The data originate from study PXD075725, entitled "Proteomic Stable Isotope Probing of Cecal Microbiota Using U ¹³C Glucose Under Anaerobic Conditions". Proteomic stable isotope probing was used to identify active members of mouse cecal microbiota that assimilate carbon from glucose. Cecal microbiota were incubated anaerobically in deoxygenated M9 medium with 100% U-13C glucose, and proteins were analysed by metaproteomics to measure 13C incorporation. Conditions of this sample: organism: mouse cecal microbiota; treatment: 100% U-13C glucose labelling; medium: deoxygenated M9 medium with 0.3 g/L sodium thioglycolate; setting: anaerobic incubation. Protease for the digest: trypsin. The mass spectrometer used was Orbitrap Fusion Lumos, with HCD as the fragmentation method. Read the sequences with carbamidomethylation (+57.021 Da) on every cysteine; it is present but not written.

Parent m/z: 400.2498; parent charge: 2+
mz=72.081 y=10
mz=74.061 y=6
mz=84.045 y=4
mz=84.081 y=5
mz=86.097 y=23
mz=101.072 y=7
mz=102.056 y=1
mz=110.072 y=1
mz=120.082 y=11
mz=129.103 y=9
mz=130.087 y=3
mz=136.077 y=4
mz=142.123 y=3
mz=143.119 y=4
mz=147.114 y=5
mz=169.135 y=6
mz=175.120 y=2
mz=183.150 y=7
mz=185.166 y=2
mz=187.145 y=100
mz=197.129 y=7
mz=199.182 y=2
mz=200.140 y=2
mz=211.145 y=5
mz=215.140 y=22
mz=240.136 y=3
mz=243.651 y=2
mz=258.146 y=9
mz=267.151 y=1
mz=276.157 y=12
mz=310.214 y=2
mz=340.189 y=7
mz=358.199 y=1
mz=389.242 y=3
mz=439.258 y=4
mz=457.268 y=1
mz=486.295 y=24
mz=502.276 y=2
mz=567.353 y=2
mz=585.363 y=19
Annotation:
ion	m/z
y1	147.114
y2	276.157
y3	389.242
y4	486.295
y4++	243.651
y5	585.363
b2	215.140
y1-H2O	129.103
y1-NH3	130.087
y2-H2O	258.146
y5-H2O	567.353
b2-H2O	197.129
a1	74.061
a2	187.145
int PI-CO	183.150
int PI	211.145
int IVP	310.214
int PIE	340.189
int VPIE	439.258
imm V	72.081
imm E-H2O	84.045
imm K-NH3	84.081
imm L/I	86.097
imm E	102.056
Match: TIVPIEK - 0.99
Molecular formula: C37H66N8O11; Calculated monoisotopic mass: 798.4851 Da; Bond coverage: 5 of 6; Precursor neutral mass: 798.485 Da; Residues whose order the peaks leave open: T1-I2